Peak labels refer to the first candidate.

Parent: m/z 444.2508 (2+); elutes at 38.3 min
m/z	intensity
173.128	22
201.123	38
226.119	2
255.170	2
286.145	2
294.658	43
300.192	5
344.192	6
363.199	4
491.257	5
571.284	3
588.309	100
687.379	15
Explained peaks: y3 +TSR (363.199), y4 +Q (491.257), y5 +P (588.309), y5²⁺ (294.658), y6 +V (687.379), y6²⁺ (344.192), b2 +SL (201.123), b3 +V (300.192), y5-NH3 (571.284), y5-NH3²⁺ (286.145), a2 (173.128), internal PQ (226.119)
ID: SLVPQTSR - near certain
Molecular formula: C37H66N12O13
Theoretical neutral mass: 886.4872 Da
Mass error: -0.2 ppm
Bond coverage: 4 of 7
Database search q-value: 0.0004
Neutral mass: 886.487 Da
Order not fixed by the main ion series: S1-L2, T6-R8

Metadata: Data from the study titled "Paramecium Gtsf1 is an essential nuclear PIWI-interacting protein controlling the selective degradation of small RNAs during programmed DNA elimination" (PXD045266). organism=Paramecium triaurelia. Recorded for this sample: strain: 51; material: whole cells; time: about 1.5 h before onset of autogamy; extract: anti-FLAG immunoprecipitation. The digestion used trypsin. Tandem mass spectra were obtained on LTQ Orbitrap Elite.